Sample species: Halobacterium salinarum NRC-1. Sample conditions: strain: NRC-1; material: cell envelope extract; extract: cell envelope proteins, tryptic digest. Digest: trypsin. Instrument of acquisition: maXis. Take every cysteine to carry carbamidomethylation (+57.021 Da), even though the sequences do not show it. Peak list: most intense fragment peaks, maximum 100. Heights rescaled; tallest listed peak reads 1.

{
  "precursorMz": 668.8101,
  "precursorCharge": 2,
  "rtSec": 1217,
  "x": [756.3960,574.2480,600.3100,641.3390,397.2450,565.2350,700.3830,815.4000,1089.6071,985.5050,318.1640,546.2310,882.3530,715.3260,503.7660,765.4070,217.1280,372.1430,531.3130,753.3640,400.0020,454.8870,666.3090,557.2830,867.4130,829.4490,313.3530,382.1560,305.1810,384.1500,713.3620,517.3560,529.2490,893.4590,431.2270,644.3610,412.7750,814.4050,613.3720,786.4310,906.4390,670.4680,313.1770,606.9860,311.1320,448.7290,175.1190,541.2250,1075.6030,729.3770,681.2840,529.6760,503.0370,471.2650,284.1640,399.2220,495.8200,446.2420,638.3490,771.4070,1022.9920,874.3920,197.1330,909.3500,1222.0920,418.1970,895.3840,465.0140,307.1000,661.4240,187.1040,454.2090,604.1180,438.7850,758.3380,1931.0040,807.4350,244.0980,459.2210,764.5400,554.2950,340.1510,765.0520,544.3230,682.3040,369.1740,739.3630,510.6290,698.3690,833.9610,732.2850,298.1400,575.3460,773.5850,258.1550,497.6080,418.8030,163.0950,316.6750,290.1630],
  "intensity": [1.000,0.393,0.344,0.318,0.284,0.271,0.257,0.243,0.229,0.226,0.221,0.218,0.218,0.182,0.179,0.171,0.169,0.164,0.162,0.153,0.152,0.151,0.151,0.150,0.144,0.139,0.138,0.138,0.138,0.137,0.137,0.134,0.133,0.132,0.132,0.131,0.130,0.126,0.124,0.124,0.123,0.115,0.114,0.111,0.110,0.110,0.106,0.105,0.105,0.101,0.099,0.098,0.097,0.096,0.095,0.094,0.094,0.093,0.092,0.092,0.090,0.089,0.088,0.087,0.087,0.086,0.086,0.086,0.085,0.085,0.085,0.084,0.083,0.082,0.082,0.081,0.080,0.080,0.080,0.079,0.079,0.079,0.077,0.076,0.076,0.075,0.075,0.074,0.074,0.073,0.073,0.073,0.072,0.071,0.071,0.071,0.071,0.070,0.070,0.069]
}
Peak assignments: 175.1190 is y1, 418.1970 is y3, 431.2270 is a4, 459.2210 is b4, 565.2350 is y4, 574.2480 is b5, 600.3100 is y5-CH4SO, 814.4050 is y7-CH4SO
Possible peptides:
1) (-17.03)-QSFLDVVM(+15.99)NER - 90%
Molecular formula: C57H89N15O20S
Share of listed intensity explained: 12%
Bond coverage: 5 of 10
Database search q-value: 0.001
Organism: Halobacterium salinarum
Observed mass: 1335.606 Da